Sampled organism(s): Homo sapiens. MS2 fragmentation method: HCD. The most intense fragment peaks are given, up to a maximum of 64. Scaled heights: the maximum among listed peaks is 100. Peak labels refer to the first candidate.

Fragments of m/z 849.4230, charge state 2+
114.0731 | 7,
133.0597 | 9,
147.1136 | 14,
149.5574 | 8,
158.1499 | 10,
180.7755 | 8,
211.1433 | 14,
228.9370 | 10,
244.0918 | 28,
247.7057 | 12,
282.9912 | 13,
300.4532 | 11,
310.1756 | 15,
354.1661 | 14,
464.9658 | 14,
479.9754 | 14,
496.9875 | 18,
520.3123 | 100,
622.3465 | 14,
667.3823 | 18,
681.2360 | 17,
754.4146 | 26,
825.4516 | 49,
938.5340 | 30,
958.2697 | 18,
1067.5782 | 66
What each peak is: y1 +K 147.1136; y2 +Y 310.1756; y4 +PI 520.3123; y5 +F 667.3823; y6 +S 754.4146; y7 +A 825.4516; y8 +I 938.5340; y9 +E 1067.5782; b2 +DQ 244.0918; int. PI 211.1433
Peptide matches:
#1 DQSSNVEIASFPIYK, probability 0.99
Precursor mass error: +0.4 ppm | Residues the ladder does not order: D1-Q2, S3-V6, P12-I13